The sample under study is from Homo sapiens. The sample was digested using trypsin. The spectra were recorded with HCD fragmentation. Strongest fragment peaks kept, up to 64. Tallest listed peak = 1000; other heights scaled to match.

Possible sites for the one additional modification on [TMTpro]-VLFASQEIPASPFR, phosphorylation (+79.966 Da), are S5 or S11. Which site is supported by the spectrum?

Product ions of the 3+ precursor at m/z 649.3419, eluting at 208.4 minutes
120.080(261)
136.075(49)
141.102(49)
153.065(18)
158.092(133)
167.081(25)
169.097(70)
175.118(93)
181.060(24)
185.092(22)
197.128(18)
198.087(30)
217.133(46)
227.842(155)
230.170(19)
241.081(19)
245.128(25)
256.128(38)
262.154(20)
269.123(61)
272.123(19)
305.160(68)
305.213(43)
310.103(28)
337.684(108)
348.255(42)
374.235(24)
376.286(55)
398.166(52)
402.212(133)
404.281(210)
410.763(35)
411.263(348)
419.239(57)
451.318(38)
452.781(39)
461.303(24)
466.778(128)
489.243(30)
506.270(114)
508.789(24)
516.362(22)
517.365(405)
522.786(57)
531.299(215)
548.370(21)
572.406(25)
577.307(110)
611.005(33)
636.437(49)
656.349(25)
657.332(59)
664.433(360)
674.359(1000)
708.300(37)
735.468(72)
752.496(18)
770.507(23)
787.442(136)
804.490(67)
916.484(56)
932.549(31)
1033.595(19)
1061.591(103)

Putting the modification on S5 matches y4 at 506.270, y6 at 674.359 and y7 at 787.442; putting it on S11 does not. S5 is the modified position, so the peptide reads [TMTpro]-VLFAS[Phospho]QEIPASPFR.

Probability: 0.99
Matched peaks:
- y1, 175.12
- y3, 419.24
- y4, 506.27
- y5, 577.31
- y6, 674.36
- y6 2+, 337.68
- y7, 787.44
- y8, 916.48
- b1, 404.28
- b2, 517.37
- b3, 664.43
- b4, 735.47
- y1-NH3, 158.09
- y2-NH3, 305.16
- y3-NH3, 402.21
- y4-NH3, 489.24
- y4-NH3 2+, 245.13
- y6-H2O, 656.35
- y6-NH3, 657.33
- b5-H3PO4, 804.49
- b6-H3PO4, 932.55
- b7-H3PO4, 1061.59
- a1, 376.29
- a3, 636.44
- int. PA-CO, 141.10
- int. SP-H2O, 167.08
- int. PA, 169.10
- int. SP, 185.09
- int. PAS, 256.13
- immonium F, 120.08
- whole tag, 305.21